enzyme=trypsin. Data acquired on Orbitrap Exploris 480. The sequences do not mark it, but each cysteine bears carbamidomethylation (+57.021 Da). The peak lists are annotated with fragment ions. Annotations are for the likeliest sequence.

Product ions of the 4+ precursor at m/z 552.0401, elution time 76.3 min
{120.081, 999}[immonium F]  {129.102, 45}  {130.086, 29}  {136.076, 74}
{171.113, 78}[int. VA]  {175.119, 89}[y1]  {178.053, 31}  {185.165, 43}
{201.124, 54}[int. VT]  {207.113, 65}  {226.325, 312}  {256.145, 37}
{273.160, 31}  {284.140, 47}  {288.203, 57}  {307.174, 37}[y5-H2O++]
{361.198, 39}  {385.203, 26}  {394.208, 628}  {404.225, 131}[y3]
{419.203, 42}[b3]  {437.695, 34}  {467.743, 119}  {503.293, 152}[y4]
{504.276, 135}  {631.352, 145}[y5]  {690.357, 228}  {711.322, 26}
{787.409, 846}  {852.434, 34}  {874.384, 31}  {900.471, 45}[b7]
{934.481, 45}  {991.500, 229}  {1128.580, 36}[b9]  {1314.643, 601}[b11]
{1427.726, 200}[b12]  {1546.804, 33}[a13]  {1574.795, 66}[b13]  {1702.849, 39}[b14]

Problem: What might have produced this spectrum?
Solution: FRDLRPDEVADLFQVTQR
Reliability: confident, 99%